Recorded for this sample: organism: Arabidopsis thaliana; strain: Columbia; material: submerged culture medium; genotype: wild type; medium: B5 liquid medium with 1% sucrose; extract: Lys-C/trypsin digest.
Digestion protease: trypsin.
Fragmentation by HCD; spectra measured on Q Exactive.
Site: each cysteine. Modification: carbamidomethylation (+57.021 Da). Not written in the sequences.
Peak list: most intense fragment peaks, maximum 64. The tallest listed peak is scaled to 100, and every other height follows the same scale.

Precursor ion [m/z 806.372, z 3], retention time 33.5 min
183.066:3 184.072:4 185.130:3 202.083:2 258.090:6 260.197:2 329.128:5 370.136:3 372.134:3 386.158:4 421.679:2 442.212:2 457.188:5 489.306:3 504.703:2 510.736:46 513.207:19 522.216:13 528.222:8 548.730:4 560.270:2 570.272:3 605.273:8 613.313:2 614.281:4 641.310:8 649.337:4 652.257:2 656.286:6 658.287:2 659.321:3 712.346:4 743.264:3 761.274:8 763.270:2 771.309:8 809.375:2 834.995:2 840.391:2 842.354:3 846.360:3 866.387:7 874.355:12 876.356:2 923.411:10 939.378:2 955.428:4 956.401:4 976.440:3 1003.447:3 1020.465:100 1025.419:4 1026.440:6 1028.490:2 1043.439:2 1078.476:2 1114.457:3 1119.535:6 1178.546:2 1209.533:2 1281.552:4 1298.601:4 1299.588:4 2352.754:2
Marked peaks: y2 (260.20), y4 (489.31), y5 (649.34), y6 (809.38), y7 (866.39), y8 (923.41), y9 (1020.47), y9 2+ (510.74), y10 (1119.54), y10 2+ (560.27), b2 (185.13), b4 (442.21), b6 (570.27), b7 (641.31), b8 (712.35), b10 (955.43), b14 (1298.60), y9-NH3 (1003.45), b13-H2O (1209.53), b14-NH3 (1281.55), a7 (613.31), internal NS-H2O (184.07), internal NS (202.08), internal PC (258.09), internal APC (329.13), internal PGGC (372.13), internal PCAGA (457.19), internal PCAGAA (528.22)
Best match: LAPCAGAAQDANSAVPGGCCTQIK
Posterior probability: 99%
Modified residues: only the fixed ones
Calculated monoisotopic mass: 2416.0933 Da
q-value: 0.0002